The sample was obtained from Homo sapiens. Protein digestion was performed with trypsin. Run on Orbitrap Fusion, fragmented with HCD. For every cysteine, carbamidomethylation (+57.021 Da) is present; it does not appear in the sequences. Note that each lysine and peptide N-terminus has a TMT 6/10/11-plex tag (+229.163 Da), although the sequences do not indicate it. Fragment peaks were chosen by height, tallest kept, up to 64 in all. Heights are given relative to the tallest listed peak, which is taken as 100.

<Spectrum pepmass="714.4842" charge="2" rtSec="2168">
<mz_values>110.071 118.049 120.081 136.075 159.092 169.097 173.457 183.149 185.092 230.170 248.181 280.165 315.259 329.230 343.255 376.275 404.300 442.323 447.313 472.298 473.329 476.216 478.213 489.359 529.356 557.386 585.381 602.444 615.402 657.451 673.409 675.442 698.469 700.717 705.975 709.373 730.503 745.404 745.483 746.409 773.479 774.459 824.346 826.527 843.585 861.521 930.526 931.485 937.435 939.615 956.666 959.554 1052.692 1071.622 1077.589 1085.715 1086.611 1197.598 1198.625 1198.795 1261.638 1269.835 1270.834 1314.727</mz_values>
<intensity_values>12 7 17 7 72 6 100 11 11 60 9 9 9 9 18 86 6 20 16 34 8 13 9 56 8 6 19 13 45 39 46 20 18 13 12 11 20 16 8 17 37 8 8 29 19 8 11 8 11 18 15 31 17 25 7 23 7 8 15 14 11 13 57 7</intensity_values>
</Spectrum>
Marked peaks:
cleaved tag: 230.170
a1: 315.259
b1: 343.255
y1: 376.275
b2: 472.298
y2: 489.359
a3: 557.386
b3: 585.381
y3: 602.444
b4: 698.469
precursor-NH3++: 705.975
y4: 730.503
b5: 826.527
y5: 843.585
b6: 939.615
y6: 956.666
b7: 1052.692
y7: 1085.715
First choice: LEILQIIK
Reliability: high, 95%
Elemental formula: C62[13C]8H124N12[15N]2O16 | Calculated monoisotopic mass: 1426.9529 Da | Precursor error: +0.7 ppm | Precursor neutral mass: 1426.954 Da | Residues the ladder does not order: none